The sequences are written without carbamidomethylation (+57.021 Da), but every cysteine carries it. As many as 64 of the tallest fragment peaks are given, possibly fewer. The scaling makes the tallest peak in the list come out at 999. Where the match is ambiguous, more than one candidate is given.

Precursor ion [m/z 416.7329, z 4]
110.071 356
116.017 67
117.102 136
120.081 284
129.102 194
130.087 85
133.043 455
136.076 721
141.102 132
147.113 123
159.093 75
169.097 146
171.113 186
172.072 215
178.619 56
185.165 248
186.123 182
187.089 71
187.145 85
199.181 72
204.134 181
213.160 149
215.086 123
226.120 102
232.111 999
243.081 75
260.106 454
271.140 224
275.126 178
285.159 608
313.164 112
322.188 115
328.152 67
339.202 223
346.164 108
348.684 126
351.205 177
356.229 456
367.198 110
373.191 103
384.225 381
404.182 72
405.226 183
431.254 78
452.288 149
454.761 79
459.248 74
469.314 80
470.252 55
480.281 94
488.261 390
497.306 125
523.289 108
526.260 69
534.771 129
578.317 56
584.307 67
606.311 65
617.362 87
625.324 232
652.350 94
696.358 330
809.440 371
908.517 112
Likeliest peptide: LGNVLVCVLAHHFGK, 0.99
Formula: C76H122N22O18S; Calculated mass: 1662.9028 Da; Backbone bonds with an ion: 13 of 14; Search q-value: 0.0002; Protein match: Hemoglobin subunit beta (HBB, P68871); Species: Homo sapiens; Cleavage: one end was not made by the enzyme
Ions assigned: imm H = 110.071, imm F = 120.081, y1-H2O = 129.102, y1-NH3 = 130.087, imm C(cam) = 133.043, y1 = 147.113, b2 = 171.113, int(GN) = 172.072, int(VL-CO) = 185.165, y2-H2O = 186.123, y2 = 204.134, int(VL) = 213.160, int(VC-CO) = 232.111, int(VC) = 260.106, int(GNV) = 271.140, int(HH) = 275.126, b3 = 285.159, y5^2+ = 313.164, int(LAH) = 322.188, int(AHH) = 346.164, y6^2+ = 348.684, y3 = 351.205, a4 = 356.229, b4-NH3 = 367.198, int(LVC) = 373.191, b4 = 384.225, y7^2+ = 405.226, y8^2+ = 454.761, int(LAHH) = 459.248, a5 = 469.314, y4-H2O = 470.252, b5-NH3 = 480.281, y4 = 488.261, b5 = 497.306, y9-NH3^2+ = 526.260, y9^2+ = 534.771, y10^2+ = 584.307, y5 = 625.324, y6 = 696.358, y7 = 809.440, y8 = 908.517

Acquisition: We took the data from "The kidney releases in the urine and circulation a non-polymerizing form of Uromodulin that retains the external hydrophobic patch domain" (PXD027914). Organism: Homo sapiens. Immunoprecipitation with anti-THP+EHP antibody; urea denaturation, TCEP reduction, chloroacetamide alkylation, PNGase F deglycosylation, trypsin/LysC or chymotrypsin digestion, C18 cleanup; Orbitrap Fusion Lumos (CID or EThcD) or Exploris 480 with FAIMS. Conditions of this sample: material: urine; method: Orbitrap Exploris 480, FAIMS 3 compensation voltages, 180 min gradient. Digestion: trypsin. Fragmented by HCD.